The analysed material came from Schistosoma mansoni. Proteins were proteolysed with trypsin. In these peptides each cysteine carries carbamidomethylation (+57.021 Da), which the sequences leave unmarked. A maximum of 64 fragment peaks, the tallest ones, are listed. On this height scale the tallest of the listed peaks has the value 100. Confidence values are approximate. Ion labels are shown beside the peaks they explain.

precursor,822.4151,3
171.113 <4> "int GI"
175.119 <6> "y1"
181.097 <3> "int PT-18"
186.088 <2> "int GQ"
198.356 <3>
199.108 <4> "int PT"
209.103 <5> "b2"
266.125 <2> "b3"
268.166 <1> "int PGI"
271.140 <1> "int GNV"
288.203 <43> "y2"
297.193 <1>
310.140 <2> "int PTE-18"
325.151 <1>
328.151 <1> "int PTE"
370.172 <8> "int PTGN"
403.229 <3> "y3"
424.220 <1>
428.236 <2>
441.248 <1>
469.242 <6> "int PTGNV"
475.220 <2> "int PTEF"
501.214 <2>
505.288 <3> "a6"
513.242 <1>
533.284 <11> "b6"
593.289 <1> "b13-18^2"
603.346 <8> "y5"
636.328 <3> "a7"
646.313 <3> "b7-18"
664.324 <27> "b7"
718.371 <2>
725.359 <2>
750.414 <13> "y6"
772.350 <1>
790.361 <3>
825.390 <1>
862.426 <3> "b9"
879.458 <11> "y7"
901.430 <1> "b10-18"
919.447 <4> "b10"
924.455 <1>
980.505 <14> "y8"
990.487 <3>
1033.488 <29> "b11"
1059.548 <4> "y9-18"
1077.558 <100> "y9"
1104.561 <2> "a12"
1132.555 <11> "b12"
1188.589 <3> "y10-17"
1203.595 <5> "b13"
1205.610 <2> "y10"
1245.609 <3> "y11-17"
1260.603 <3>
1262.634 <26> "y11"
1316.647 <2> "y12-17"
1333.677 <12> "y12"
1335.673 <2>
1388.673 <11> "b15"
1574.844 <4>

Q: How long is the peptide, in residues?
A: 24 residues.

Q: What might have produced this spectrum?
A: AHGPGIMPTGNVAGQPTEFTVDIR (prob. 99%)